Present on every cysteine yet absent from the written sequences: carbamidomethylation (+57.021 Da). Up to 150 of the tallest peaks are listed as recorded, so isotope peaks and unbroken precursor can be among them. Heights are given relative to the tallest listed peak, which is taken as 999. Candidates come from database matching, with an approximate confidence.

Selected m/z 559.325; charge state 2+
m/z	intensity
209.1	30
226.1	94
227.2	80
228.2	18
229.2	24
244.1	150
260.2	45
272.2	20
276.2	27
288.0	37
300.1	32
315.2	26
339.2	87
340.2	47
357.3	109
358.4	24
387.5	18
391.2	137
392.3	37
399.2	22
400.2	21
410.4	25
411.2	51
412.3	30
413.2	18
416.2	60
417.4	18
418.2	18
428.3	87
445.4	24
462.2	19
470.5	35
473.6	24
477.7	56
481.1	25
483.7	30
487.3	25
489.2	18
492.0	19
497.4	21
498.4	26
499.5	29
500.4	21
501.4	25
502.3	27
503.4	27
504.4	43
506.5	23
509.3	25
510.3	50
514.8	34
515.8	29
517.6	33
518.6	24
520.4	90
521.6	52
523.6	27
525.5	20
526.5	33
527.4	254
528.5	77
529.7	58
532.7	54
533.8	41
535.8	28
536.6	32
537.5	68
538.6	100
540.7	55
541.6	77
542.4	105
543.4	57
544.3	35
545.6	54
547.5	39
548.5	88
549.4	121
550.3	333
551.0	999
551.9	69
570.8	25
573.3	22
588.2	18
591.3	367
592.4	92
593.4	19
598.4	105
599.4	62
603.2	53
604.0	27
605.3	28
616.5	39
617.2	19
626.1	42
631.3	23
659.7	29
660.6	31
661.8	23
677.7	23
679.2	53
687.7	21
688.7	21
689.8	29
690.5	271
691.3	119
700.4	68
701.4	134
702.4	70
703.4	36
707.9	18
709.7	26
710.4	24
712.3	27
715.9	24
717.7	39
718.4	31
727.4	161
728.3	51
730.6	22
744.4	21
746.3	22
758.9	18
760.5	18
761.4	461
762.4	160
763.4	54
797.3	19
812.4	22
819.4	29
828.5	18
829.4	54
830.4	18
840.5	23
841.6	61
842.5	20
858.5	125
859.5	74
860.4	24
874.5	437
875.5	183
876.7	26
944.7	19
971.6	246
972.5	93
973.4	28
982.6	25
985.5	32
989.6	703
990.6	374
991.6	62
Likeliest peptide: KDIAVAEMIK, 99%
Modified residues: none
Molecular formula: C49H88N12O15S
Calculated monoisotopic mass: 1116.6213 Da
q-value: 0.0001
Peak identities: 226.1 = b(2)-H2O, 244.1 = b(2), 260.2 = y(2), 339.2 = b(3)-H2O, 357.3 = b(3), 358.4 = b(3) isotope, 391.2 = y(3), 392.3 = y(3) isotope, 428.3 = b(4), 502.3 = y(4)-H2O, 509.3 = b(5)-H2O, 520.4 = y(4), 527.4 = b(5), 528.5 = b(5) isotope, 550.3 = p-H2O++, 573.3 = y(5)-H2O, 591.3 = y(5), 592.4 = y(5) isotope, 598.4 = b(6), 690.5 = y(6), 691.3 = y(6) isotope, 710.4 = b(7)-NH3, 727.4 = b(7), 728.3 = b(7) isotope, 761.4 = y(7), 762.4 = y(7) isotope, 858.5 = b(8), 859.5 = b(8) isotope, 874.5 = y(8), 875.5 = y(8) isotope, 971.6 = b(9), 989.6 = y(9), 990.6 = y(9) isotope

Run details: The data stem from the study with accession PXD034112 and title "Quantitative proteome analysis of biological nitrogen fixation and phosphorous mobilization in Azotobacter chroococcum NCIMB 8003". Conditions of this sample: organism: Azotobacter chroococcum; strain: NCIMB 8003; material: cells. Protease: trypsin. Note that the data were acquired on Orbitrap Fusion with CID fragmentation. The fragment scans are low resolution (about ±0.5 m/z).